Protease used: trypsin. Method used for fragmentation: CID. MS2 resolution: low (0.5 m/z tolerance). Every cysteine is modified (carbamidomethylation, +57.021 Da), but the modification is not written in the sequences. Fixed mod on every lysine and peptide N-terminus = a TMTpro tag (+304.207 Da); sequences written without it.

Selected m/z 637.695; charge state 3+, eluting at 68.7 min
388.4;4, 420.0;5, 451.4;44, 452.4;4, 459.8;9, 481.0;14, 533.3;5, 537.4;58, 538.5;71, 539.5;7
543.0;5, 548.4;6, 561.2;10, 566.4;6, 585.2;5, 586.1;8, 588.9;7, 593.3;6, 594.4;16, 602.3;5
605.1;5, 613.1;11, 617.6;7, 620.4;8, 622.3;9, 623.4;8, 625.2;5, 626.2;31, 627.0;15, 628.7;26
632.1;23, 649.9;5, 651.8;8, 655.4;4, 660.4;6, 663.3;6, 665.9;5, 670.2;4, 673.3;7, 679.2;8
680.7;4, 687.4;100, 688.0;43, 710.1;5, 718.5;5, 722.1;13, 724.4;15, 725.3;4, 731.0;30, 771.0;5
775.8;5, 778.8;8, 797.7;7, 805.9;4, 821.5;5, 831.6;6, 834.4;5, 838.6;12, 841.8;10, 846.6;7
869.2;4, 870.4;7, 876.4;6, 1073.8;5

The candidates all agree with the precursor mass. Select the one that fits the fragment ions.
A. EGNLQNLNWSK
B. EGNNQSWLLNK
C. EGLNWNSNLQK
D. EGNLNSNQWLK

Choose A, EGNLQNLNWSK. How many b and y ions does each candidate match? 10 for A, 3 for B, 2 for C and 3 for D.

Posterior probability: 0.99
Ions assigned:
451.4 → y1+
538.5 → y2+
724.4 → y3+
838.6 → y4+
718.5 → b4+
846.6 → b5+
481.0 → b6++
1073.8 → b7+
537.4 → b7++
594.4 → b8++
687.4 → b9++
722.1 → b10-H2O++
632.1 → prec-H2O+++
452.4 → y1+ isotope
539.5 → y2+ isotope
725.3 → y3+ isotope